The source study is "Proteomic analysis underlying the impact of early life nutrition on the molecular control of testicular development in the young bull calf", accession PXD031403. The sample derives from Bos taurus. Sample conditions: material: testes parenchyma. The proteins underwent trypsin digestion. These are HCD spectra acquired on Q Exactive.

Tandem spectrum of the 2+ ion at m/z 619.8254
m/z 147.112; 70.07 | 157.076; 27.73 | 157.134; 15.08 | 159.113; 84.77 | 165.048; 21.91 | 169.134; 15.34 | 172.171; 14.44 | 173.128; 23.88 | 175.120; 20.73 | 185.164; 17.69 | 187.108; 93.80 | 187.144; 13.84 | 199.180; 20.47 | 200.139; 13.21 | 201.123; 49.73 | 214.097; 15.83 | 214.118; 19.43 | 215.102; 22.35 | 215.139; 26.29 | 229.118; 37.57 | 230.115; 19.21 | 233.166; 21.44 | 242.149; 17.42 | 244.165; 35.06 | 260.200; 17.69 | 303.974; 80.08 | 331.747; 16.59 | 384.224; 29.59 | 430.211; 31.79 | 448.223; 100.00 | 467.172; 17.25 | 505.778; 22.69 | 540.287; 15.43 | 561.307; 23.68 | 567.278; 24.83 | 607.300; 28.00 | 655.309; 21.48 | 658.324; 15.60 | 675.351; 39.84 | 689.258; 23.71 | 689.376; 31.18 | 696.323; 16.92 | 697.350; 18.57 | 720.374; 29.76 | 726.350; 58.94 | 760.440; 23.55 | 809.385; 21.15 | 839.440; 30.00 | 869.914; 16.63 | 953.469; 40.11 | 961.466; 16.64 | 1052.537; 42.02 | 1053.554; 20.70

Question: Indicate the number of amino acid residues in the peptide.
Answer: A total of 11 residues.

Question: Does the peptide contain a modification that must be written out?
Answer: The answer is no.

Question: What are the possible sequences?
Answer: SVVNLADVMYK, 99%

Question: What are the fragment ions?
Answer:
- b2, 187.11
- a2, 159.11
- y1, 147.11
- y6, 726.35
- y9, 1052.54
- y8, 953.47
- y7, 839.44
- y5, 655.31
- y4, 540.29

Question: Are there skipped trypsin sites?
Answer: No site was missed.

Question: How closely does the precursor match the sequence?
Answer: That is an error of -1.1 ppm, since the calculated m/z is 619.8261.

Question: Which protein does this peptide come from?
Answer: ADAM metallopeptidase domain 11 (ADAM11, F1N5I4), residues 271 to 281.